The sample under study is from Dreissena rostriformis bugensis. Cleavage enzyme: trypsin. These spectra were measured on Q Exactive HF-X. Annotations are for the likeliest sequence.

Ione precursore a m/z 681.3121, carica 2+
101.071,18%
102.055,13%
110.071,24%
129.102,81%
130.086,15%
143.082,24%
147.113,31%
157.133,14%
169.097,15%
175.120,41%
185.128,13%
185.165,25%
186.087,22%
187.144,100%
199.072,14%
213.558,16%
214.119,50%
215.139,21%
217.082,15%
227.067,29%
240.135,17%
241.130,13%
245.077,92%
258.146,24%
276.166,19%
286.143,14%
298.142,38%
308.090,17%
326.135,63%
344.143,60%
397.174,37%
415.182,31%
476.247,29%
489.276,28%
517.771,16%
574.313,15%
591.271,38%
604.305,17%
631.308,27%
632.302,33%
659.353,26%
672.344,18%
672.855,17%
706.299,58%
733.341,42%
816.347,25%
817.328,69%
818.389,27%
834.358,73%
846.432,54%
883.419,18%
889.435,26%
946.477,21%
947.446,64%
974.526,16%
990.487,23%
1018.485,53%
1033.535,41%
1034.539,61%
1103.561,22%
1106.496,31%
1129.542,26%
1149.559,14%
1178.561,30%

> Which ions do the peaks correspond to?
y1 +K (147.113) | y4 +SNQ (476.247) | y5 +D (591.271) | y6 +D (706.299) | y7 +Q (834.358) | y8 +I (947.446) | y9 +A (1018.485) | b2 +ED (245.077) | b3 +V (344.143) | b4 +A (415.182) | y1-H2O (129.102) | y1-NH3 (130.086) | y2-NH3 (258.146) | y7-H2O (816.347) | y7-NH3 (817.328) | b2-H2O (227.067) | b3-H2O (326.135) | b4-H2O (397.174) | a1 (102.055) | a2 (217.082) | immonium Q (101.071)

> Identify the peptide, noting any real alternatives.
EDVAIQDDSNQK, high, 99%

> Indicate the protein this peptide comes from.
Myosin motor domain-containing protein (DPMN_026642, A0A9D4RDQ0, Dreissena polymorpha), residues 878 to 889; it is shared, with other genes numbering 1.

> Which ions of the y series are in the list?
y1, y4, y5, y6, y7, y8 and y9.

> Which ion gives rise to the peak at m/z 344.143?
The peak at m/z 344.143 is the ion b3, which here means the first 3 residues (EDV), charge 1+.